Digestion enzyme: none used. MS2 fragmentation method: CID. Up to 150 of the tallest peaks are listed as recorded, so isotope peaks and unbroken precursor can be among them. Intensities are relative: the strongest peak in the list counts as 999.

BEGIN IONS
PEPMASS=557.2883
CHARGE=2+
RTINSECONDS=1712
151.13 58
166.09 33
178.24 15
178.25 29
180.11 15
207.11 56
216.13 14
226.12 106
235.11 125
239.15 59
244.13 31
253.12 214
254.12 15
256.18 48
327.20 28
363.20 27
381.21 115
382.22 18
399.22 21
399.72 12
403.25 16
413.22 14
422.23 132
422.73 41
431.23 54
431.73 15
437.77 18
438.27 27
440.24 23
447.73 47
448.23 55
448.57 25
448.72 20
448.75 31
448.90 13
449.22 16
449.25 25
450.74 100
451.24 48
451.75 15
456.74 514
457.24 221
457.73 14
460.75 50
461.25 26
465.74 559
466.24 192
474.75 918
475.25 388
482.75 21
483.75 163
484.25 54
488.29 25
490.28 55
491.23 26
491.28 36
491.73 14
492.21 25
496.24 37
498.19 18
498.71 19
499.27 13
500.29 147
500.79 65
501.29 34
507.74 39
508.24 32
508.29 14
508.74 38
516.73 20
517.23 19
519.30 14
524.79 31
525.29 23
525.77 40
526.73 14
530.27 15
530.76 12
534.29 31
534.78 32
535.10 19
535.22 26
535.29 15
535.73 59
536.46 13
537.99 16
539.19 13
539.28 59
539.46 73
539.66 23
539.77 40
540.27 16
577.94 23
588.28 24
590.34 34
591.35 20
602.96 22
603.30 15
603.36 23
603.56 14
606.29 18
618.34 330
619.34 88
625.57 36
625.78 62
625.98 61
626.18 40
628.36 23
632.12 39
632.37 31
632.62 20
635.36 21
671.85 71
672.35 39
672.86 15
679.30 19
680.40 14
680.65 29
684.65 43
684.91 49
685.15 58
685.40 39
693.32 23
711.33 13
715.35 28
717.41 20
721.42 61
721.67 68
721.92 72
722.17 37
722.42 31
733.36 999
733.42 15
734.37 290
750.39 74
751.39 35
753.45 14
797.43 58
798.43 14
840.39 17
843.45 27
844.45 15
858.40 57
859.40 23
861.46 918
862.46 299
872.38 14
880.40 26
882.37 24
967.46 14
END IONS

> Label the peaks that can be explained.
166.09 [y1 +F], 253.12 [y2 +S], 381.21 [y3 +K], 496.24 [y4 +D], 711.33 [y7 +SGA], 858.40 [y8 +F], 256.18 [b2 +VR], 403.25 [b3 +F], 490.28 [b4 +S], 618.34 [b6 +GA], 733.36 [b7 +D], 861.46 [b8 +K], 431.23 [b8²⁺], 474.75 [b9²⁺ +S], 235.11 [y2-H2O], 363.20 [y3-H2O], 606.29 [y6-H2O], 693.32 [y7-H2O], 840.39 [y8-H2O], 239.15 [b2-NH3], 530.27 [b5-NH3], 715.35 [b7-H2O], 843.45 [b8-H2O], 422.23 [b8-H2O²⁺], 465.74 [b9-H2O²⁺], 590.34 [a6], 216.13 [int(KS)], 244.13 [int(DK)], 254.12 [y2 iso1], 382.22 [y3 iso1], 422.73 [b8-H2O²⁺ iso1], 431.73 [b8²⁺ iso1], 466.24 [b9-H2O²⁺ iso1], 475.25 [b9²⁺ iso1], 491.28 [b4 iso1], 591.35 [a6 iso1], 619.34 [b6 iso1], 734.37 [b7 iso1], 844.45 [b8-H2O iso1], 859.40 [y8 iso1], 862.46 [b8 iso1]

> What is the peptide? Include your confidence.
VRFSGADKSF 0.99

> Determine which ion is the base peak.
The peak at m/z 733.36 is assigned to b7, which represents the first 7 residues (VRFSGAD), charge 1+.